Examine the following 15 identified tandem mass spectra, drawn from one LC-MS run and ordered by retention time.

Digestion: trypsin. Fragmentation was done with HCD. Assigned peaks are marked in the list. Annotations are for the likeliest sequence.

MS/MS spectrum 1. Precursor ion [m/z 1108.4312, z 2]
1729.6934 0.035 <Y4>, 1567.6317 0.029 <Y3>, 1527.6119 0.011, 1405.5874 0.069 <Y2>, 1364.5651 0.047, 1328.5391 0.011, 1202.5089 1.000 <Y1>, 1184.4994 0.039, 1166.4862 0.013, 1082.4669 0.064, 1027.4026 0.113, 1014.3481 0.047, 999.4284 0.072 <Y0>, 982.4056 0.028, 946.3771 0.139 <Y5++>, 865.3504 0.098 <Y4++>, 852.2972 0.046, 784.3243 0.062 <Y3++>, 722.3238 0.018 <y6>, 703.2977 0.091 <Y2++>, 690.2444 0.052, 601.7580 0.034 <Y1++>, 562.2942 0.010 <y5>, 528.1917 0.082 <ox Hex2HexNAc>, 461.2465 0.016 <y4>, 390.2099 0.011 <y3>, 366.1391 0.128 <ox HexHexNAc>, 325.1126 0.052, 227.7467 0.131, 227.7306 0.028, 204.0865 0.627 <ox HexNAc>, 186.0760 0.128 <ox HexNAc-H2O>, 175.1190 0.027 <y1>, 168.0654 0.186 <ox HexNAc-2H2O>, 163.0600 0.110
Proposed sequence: YN[Glycan:HexNAc2Hex5]C[Carbamidomethyl]TATNR 90%
Elemental formula: C85H138N16O50S | Backbone bonds with an ion: 5 of 7

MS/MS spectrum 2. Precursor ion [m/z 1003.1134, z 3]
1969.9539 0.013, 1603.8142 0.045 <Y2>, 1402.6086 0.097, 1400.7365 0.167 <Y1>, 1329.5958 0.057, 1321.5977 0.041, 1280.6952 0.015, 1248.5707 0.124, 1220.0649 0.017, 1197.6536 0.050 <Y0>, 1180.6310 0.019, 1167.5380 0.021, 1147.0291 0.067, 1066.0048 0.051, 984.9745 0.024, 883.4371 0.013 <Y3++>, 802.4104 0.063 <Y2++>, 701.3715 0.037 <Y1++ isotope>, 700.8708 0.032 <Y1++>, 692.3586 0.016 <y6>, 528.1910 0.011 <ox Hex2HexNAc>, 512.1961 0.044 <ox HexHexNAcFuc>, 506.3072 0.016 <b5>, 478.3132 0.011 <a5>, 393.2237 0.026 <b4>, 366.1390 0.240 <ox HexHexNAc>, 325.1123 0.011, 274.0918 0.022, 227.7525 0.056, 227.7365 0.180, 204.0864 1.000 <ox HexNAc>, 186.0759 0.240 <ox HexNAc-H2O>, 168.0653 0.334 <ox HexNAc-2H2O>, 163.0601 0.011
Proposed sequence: VGVHIN[Glycan:HexNAc5Hex4Fuc1]TTQTK 90%
Elemental formula: C121H203N21O66 | Backbone bonds with an ion: 2 of 10

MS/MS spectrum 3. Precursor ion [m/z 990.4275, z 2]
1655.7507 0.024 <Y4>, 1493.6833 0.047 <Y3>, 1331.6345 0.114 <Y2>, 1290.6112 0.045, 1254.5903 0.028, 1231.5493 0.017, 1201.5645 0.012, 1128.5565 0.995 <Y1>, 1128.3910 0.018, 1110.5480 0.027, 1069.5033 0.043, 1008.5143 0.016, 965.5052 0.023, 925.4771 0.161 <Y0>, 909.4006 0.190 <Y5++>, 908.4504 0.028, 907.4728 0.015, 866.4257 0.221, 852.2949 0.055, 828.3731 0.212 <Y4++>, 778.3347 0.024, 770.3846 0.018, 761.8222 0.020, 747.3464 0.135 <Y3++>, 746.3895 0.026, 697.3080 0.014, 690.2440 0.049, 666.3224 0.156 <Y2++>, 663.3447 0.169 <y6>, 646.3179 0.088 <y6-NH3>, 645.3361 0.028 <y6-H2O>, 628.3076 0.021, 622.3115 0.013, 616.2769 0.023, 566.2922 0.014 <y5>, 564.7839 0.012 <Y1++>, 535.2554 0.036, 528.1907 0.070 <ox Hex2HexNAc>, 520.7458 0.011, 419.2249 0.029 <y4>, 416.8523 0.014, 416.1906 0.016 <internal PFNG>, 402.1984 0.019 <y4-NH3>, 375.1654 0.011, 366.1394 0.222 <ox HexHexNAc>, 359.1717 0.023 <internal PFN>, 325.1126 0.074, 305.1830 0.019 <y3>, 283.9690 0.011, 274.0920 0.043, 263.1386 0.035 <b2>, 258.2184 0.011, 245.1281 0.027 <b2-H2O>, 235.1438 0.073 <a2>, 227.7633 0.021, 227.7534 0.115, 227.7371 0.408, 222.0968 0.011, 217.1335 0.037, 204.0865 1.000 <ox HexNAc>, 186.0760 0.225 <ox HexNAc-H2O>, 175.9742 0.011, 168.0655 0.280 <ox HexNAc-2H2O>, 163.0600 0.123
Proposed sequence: YVPFNGTK plus an N-glycan near 1054 Da; its composition is open 90%

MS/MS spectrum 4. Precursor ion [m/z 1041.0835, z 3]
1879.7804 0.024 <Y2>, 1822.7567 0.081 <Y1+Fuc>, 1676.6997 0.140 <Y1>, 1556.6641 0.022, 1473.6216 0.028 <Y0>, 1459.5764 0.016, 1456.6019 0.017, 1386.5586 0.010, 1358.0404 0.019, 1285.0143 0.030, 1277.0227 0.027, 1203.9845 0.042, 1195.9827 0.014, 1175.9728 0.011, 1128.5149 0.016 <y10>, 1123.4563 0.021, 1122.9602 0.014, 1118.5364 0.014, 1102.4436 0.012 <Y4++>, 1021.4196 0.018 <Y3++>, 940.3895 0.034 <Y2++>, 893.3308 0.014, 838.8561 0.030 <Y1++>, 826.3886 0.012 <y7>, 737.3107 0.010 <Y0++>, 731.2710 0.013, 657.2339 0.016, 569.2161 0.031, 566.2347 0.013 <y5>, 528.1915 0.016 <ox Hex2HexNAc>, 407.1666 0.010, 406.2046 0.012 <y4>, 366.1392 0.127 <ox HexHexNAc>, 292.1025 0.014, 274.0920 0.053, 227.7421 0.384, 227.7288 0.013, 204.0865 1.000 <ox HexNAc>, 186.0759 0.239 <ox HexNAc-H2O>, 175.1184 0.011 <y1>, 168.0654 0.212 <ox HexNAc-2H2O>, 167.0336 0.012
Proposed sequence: C[Carbamidomethyl]NASSQFLC[Carbamidomethyl]SSGR, glycosylated (about 1648 Da of glycan, composition uncertain) 90%

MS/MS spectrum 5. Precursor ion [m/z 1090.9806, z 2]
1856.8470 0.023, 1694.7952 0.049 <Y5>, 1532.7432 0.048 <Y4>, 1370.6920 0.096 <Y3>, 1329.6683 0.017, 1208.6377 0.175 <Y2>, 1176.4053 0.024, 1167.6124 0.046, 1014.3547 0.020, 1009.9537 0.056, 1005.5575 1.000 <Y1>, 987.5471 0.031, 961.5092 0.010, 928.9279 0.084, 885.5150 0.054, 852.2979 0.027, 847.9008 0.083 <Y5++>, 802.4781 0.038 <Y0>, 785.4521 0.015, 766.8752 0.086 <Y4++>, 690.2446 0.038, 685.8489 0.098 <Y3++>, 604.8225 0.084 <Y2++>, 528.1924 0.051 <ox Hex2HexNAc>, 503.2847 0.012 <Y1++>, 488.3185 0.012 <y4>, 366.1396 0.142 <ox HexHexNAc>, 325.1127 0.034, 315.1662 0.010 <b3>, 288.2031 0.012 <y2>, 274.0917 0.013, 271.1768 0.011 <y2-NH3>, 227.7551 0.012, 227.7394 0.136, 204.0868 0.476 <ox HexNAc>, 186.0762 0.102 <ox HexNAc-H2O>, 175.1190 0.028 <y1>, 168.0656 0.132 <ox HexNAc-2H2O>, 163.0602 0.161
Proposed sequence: SN[Glycan:HexNAc2Hex6]ISILR 90%
Elemental formula: C86H149N13O51 | Backbone bonds with an ion: 3 of 6

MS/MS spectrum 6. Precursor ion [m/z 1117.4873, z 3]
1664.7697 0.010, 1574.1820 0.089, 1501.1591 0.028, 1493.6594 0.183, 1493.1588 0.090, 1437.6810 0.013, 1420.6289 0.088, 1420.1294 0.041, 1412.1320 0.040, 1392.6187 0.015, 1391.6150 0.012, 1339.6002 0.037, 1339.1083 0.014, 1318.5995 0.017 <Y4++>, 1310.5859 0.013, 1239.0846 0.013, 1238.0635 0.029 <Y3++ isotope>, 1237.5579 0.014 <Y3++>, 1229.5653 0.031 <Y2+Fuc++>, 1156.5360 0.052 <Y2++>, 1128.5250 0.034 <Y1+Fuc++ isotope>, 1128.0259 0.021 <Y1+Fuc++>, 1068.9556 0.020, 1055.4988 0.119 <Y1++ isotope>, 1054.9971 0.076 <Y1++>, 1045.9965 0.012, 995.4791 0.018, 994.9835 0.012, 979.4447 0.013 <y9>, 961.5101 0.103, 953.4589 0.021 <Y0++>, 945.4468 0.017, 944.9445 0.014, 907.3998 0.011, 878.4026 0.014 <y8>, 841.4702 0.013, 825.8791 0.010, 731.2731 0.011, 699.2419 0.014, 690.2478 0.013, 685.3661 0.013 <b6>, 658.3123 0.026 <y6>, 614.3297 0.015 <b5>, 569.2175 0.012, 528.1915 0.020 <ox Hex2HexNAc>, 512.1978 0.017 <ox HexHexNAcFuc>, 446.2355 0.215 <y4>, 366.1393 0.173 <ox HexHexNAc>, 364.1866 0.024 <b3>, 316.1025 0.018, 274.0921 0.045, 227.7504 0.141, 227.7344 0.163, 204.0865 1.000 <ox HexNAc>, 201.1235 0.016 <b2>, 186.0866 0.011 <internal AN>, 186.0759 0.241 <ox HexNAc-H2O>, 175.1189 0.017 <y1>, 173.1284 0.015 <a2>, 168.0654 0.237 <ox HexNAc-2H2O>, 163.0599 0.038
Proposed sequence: TVYLHAN[Glycan:HexNAc4Hex3Fuc1]QTGYPDPSSR 90%
Elemental formula: C139H216N28O67 | Backbone bonds with an ion: 9 of 16

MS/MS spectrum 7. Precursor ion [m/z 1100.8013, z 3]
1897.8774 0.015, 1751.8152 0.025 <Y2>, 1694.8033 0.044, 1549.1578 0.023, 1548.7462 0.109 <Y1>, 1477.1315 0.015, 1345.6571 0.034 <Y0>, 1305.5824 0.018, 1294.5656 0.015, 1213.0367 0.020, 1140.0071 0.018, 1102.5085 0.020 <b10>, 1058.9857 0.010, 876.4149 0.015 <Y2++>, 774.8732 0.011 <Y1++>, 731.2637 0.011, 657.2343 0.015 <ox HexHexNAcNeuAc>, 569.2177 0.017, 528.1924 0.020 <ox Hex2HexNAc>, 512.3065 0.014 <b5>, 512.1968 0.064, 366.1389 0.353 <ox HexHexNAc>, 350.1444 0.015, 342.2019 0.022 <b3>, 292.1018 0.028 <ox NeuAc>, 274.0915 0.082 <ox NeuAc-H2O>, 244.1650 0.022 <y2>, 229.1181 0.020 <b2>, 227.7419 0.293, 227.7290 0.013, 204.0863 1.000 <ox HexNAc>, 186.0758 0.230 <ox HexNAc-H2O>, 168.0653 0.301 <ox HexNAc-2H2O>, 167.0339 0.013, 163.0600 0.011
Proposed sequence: VELVAMNETDPK with an N-glycan of about 1955 Da, composition not settled 90%

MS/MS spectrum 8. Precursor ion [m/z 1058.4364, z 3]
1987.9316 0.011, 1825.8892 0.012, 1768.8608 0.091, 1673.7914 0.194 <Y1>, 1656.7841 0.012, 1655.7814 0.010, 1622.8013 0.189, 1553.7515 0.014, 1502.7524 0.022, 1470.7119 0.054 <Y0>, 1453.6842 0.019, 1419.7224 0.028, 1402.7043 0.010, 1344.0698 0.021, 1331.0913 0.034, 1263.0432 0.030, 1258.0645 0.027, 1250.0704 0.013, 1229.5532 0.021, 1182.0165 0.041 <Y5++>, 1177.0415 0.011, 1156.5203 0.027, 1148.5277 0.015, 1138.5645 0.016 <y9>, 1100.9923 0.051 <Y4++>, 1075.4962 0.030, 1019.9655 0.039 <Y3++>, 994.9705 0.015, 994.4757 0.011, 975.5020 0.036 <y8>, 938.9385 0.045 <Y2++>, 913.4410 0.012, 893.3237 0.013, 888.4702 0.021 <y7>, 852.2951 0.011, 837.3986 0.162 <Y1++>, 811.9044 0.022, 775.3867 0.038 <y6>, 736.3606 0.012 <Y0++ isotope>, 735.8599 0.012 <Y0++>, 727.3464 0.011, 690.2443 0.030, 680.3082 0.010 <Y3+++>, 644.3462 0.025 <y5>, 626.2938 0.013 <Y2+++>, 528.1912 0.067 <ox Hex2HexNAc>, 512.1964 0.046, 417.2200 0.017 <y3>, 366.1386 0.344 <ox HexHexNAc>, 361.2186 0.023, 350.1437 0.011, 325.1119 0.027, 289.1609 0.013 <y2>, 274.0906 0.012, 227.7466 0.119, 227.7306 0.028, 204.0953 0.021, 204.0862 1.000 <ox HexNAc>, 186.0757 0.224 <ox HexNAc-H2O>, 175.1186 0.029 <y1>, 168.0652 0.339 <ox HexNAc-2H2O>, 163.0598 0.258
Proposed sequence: FANYSIMNLQNR with an N-glycan of about 1703 Da, composition not settled 90%

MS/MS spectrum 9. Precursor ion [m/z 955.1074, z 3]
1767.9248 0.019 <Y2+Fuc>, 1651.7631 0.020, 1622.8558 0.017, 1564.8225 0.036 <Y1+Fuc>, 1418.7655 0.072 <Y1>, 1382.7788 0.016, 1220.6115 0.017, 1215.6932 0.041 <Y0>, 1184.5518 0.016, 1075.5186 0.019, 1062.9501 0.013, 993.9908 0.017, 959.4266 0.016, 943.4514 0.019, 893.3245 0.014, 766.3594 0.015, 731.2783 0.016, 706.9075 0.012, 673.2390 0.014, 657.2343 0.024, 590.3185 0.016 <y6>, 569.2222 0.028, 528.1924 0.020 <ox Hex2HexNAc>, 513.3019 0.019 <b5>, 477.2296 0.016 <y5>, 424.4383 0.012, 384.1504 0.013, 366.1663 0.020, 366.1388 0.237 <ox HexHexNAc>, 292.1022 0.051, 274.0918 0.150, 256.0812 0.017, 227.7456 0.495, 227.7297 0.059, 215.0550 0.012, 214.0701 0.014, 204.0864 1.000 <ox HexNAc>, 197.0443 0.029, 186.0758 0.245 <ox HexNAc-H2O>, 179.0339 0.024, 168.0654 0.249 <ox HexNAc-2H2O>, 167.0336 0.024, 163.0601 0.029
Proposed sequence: NLSVVILGASDK with an N-glycan of about 1648 Da, composition not settled 90%

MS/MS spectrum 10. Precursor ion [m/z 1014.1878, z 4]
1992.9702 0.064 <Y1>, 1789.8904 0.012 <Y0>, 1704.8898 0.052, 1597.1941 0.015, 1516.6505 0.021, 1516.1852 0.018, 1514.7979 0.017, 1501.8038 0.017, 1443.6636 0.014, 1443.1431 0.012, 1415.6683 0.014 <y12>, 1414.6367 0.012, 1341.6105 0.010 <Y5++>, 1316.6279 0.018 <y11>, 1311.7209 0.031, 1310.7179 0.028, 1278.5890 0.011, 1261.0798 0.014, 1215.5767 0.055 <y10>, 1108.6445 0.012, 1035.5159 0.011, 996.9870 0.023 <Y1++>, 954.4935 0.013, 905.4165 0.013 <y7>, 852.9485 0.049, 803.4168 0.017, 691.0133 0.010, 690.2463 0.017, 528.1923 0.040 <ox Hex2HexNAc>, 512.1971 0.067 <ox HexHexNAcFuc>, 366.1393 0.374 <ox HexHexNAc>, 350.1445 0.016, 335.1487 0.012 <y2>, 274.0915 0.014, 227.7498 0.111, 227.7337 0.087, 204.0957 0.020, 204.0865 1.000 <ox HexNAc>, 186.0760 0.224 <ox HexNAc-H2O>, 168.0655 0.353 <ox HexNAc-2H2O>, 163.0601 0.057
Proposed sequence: FLNVTPNVEVNVEC[Carbamidomethyl]R with an N-glycan of about 2264 Da, composition not settled 90%

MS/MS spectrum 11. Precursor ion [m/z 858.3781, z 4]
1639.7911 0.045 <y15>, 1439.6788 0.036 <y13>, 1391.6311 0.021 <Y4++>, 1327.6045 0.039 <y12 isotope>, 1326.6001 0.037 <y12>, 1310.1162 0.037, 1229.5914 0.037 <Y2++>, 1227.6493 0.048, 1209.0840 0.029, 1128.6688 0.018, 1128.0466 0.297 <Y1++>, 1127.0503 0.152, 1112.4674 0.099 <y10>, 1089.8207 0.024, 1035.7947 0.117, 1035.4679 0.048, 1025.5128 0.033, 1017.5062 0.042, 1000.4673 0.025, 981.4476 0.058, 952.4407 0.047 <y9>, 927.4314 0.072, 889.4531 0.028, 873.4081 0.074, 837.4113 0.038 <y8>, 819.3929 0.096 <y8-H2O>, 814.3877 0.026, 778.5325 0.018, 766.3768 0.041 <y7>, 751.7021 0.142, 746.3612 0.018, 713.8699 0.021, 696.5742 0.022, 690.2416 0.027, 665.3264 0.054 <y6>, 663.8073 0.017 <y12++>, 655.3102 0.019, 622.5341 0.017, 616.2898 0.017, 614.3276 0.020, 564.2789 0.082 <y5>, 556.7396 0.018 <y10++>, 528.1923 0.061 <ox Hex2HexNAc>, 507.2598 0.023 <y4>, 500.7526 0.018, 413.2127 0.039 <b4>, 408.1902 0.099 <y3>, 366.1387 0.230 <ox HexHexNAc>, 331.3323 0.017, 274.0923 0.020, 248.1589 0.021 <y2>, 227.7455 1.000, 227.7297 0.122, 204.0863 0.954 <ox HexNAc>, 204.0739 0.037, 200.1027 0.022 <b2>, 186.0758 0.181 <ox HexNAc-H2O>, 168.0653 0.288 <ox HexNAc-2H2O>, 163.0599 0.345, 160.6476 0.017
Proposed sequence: AQN[Glycan:HexNAc2Hex6]VSILTLC[Carbamidomethyl]DATTGVC[Carbamidomethyl]TK 90%
Elemental formula: C136H232N26O71S2 | Backbone bonds with an ion: 13 of 18

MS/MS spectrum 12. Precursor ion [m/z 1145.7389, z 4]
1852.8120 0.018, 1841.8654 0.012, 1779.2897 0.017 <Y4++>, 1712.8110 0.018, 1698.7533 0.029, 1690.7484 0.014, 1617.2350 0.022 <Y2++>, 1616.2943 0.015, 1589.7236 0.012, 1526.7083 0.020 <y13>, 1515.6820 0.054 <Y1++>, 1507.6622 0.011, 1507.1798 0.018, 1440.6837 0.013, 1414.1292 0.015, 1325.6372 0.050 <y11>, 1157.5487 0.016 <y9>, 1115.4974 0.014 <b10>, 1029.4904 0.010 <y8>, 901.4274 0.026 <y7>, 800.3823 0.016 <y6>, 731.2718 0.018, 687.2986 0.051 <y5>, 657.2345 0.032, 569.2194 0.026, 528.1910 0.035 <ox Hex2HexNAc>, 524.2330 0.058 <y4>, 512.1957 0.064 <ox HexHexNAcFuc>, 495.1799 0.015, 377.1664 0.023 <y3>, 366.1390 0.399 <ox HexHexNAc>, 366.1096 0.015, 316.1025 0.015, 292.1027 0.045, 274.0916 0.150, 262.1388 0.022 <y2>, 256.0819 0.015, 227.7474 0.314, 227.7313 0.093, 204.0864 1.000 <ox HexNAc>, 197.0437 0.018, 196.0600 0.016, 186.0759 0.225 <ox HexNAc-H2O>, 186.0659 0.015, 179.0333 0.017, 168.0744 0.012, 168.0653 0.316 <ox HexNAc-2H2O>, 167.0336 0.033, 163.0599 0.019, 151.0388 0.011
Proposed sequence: VDQNDNTSLQWSNPAQQTLYFDDK with an N-glycan of about 1753 Da, composition not settled 90%

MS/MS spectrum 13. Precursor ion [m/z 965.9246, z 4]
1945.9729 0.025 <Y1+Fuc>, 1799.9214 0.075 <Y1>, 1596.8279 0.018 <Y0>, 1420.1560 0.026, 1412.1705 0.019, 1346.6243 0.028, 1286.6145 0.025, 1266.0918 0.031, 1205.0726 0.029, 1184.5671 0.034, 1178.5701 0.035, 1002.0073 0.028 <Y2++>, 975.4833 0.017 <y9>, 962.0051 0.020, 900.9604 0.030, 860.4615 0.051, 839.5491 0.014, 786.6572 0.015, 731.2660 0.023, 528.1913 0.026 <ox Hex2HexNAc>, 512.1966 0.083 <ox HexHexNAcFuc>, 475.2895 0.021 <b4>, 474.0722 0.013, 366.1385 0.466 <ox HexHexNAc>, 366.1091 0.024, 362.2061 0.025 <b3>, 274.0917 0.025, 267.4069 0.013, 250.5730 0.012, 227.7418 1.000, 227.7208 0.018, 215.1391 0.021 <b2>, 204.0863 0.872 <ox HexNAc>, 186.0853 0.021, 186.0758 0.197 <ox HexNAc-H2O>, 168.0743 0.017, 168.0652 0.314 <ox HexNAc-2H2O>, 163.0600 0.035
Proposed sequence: TLFLFPNQTGFPSK plus an N-glycan near 2264 Da; its composition is open 90%

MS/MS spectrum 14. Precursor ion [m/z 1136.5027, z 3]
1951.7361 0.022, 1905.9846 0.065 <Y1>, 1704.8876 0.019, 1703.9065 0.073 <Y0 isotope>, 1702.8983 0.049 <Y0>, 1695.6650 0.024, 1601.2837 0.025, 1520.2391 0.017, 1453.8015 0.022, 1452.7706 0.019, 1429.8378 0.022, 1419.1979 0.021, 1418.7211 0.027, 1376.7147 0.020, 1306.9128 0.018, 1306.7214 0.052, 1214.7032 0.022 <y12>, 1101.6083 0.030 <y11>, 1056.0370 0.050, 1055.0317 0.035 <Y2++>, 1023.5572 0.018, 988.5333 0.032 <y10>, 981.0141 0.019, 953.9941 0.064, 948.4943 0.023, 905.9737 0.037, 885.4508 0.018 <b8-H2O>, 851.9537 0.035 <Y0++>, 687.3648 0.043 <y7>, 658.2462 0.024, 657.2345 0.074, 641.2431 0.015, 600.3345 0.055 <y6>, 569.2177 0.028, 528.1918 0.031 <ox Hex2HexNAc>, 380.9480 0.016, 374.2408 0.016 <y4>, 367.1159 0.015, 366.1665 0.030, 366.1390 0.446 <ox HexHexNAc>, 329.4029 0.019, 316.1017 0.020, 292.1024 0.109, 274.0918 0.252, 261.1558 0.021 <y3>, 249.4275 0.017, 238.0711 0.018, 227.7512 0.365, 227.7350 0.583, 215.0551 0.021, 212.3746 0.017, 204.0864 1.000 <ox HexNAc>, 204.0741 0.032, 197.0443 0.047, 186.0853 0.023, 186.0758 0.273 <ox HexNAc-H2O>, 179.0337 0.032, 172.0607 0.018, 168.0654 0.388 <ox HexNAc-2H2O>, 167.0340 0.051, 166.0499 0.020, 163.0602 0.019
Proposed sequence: NC[Carbamidomethyl]TLLLSTLSPELGGK, glycosylated (about 1703 Da of glycan, composition uncertain), taking the precursor as the M+2 isotope peak 90%

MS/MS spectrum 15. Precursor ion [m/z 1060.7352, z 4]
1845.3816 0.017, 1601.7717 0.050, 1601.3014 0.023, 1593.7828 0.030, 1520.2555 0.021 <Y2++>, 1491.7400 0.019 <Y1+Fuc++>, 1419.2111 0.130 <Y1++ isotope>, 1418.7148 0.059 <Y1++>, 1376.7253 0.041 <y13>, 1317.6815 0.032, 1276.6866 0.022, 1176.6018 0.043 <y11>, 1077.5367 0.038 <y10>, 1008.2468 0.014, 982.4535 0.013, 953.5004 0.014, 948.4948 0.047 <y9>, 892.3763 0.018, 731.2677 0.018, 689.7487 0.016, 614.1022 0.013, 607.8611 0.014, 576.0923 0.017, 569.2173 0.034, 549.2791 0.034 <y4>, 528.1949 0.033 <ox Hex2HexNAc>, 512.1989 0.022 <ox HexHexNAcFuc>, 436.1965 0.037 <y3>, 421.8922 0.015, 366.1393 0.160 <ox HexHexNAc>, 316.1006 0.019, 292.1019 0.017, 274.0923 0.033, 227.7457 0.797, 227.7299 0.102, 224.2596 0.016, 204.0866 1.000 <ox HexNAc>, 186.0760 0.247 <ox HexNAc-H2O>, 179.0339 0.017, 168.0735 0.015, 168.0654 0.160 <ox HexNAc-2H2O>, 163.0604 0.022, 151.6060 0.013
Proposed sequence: GSQGQFPLTQNVTVVEGGTAILTC[Carbamidomethyl]R plus an N-glycan near 1607 Da; its composition is open 90%